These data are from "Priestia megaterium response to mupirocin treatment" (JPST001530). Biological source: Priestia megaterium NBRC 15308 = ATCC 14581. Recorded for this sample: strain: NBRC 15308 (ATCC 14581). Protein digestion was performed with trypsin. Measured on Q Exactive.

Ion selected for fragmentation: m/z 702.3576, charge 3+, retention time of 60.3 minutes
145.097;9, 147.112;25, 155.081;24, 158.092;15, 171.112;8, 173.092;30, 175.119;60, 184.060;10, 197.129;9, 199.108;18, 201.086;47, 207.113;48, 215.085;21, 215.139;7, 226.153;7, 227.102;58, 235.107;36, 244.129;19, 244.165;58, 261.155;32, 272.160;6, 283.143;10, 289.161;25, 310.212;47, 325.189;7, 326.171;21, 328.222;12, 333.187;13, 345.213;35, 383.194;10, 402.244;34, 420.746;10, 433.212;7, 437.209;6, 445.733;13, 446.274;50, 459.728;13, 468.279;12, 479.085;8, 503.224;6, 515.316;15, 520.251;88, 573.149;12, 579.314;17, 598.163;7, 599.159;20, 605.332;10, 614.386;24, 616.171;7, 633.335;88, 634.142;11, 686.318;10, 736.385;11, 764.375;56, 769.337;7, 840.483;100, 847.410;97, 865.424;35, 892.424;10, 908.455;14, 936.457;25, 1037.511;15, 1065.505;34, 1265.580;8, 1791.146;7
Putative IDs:
1) RAYEIMTAEAEPEVGLTPK (very high, 99%)
Chemical formula: C92H149N23O31S
Calculated monoisotopic mass: 2104.0511 Da
Precursor error: -0.0 ppm
Share of listed intensity explained: 67%
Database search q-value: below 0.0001
Protein: Poly(3-hydroxyalkanoate) polymerase subunit PhaC (phaC, A0A0B6AHH5)
Position in protein: 24-42
Species: Priestia megaterium
Neutral mass: 2104.051 Da
Order taken from the database: R1-E4, A10-E11, P12-E13, G15-L16
Ion assignments:
| m/z | ion |
|---|---|
| 840.483 | y_8 |
| 847.410 | b_7-H2O |
| 633.335 | b_5 |
| 520.251 | b_4 |
| 244.165 | y_2 |
| 227.102 | EP internal |
| 764.375 | b_6 |
| 207.113 | AY-CO internal |
| 201.086 | AE internal |
| 235.107 | AY internal |
| 345.213 | y_3 |
| 865.424 | b_7 |
| 1065.505 | b_9 |
| 173.092 | TA internal |
| 147.112 | y_1 |
| 936.457 | b_8 |
| 614.386 | y_6 |
| 155.081 | TA-H2O internal |
| 326.171 | PEV internal |
| 199.108 | TP internal |
| 1037.511 | a_9 |
| 515.316 | y_5 |
| 459.728 | b_8-H2O^2+ |
| 736.385 | a_6 |
| 420.746 | y_8^2+ |
| 383.194 | PEVG internal |
| 145.097 | TA-CO internal |
| 197.129 | LT-H2O internal |
| 171.112 | GL internal |
| 1265.580 | b_11 |
| 215.139 | LT internal |
| 226.153 | y_2-H2O |
| 433.212 | b_7^2+ |
| 503.224 | b_4-NH3 |
| 272.160 | GLT internal |